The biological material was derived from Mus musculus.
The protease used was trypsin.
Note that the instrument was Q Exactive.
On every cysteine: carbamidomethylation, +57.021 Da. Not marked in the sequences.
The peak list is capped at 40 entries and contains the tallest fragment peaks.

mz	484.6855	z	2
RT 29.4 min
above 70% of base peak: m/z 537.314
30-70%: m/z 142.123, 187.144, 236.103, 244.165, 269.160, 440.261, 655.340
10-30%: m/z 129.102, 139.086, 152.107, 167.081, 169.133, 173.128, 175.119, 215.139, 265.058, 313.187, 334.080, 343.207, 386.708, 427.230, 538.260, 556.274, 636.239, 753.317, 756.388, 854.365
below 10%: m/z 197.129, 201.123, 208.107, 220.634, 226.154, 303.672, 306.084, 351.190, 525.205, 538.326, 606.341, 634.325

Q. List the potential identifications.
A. S(ph)PS(ph)PPPAR
How sure: almost certain
Alternative assignments: n/a

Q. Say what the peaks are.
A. y1+ = 175.119; y3+ = 343.207; y4+ = 440.261; y4++ = 220.634; y5+ = 537.314; y5++ = 269.160; b2+ = 265.058; y6-H3PO4+ = 606.341; y6-H3PO4++ = 303.672; b2-H3PO4+ = 167.081; b3-H3PO4+ = 334.080

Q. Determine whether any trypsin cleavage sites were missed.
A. None present.